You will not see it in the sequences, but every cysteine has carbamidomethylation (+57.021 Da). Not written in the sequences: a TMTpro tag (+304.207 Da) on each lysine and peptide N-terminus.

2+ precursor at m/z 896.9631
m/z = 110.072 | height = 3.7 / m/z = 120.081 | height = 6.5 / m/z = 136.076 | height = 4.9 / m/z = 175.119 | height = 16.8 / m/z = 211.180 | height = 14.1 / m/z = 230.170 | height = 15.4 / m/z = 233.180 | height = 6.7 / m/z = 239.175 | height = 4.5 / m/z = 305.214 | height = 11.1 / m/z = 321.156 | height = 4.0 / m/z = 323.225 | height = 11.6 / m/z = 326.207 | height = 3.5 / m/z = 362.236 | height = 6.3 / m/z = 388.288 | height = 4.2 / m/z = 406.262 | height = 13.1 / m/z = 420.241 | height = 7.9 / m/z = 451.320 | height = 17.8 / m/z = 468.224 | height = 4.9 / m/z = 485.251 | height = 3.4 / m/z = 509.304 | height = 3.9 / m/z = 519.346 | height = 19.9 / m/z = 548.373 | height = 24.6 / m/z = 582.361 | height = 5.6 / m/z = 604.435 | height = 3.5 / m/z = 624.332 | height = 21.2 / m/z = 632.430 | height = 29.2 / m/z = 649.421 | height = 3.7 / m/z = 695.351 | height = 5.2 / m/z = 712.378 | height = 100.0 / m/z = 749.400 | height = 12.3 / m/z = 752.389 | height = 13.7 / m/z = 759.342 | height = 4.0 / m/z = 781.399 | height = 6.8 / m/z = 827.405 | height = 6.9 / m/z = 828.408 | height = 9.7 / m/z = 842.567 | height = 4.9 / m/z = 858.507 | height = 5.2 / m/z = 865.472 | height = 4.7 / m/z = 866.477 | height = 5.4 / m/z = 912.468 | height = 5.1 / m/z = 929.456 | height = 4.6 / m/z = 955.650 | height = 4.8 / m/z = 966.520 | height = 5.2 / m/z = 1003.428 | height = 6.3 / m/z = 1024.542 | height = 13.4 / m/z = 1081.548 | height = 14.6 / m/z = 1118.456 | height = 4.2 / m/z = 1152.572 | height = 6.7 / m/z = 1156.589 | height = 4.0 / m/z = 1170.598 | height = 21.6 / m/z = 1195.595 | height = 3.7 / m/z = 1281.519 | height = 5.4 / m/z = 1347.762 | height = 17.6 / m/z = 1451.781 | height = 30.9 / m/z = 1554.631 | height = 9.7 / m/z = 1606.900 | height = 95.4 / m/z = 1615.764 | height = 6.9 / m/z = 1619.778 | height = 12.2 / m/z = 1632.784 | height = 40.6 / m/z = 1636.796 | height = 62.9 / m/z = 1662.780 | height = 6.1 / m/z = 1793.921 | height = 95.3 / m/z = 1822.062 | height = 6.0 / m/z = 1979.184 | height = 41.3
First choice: GFDQITDNIFYR
Conf.: 99%
PTMs: only the fixed ones
Chemical formula: C76[13C]7H122N18[15N]2O24
Calculated mass: 1791.9116 Da
Precursor mass error: +0.0 ppm
Explained intensity: 25%
Cleavages seen: 10 of 11
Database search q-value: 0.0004
Source protein: Complex III subunit 9 (LOC103059758, A0A9F2WAN4)
Position in protein: 32-43
Observed mass: 1791.912 Da
Stretches of unproven order: F10-Y11
Fragment annotation: 175.12 is y1+, 485.25 is y3+, 712.38 is y5+, 827.41 is y6+, 362.24 is b1+, 509.30 is b2+, 624.33 is b3+, 752.39 is b4+, 865.47 is b5+, 966.52 is b6+, 1081.55 is b7+, 1195.60 is b8+, 321.16 is y2-NH3+, 468.22 is y3-NH3+, 695.35 is y5-NH3+, 1152.57 is y9-NH3+, 120.08 is immonium F, 136.08 is immonium Y, 305.21 is tag ion

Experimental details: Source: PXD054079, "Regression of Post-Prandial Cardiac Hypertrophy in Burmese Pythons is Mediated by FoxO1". The sample comes from Python bivittatus. The sample: material: heart ventricle tissue; mixed: pooled feeding timepoints (TMT multiplex). The proteins were cleaved with trypsin. Instrument | Q Exactive HF-X. Note that fragments of known charge are reported as if singly charged.